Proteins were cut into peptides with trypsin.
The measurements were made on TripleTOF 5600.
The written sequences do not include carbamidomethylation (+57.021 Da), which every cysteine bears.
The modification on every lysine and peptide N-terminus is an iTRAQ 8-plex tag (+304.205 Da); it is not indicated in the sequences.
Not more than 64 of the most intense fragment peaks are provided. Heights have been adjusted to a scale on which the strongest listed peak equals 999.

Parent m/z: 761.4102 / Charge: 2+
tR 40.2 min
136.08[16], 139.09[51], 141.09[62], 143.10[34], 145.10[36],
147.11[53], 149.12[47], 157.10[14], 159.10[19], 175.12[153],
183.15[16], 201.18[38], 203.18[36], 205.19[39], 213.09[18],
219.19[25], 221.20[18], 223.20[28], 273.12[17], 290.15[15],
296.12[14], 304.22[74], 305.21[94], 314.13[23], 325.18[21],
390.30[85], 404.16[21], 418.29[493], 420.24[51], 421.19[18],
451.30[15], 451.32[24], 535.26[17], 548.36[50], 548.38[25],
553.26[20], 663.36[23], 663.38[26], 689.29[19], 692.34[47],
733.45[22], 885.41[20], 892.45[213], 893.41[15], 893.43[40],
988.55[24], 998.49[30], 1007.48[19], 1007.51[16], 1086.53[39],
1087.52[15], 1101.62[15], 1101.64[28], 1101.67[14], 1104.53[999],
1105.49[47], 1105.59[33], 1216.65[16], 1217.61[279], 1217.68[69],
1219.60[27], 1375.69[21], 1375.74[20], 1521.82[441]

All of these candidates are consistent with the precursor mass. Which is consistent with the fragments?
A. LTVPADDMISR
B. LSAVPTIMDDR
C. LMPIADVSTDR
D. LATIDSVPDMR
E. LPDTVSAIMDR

E; LPDTVSAIMDR.

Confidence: near certain, 99%
Ion assignments: 175.12 [y1], 213.09 [PD internal], 273.12 [y2-NH3], 290.15 [y2], 296.12 [PDT-H2O internal], 314.13 [PDT internal], 390.30 [a1], 404.16 [y3-NH3], 418.29 [b1], 421.19 [y3], 692.34 [y6], 892.45 [y8], 988.55 [b7], 1007.48 [y9], 1086.53 [y10-H2O], 1087.52 [y10-NH3], 1101.64 [b8], 1104.53 [y10], 1521.82 [parent]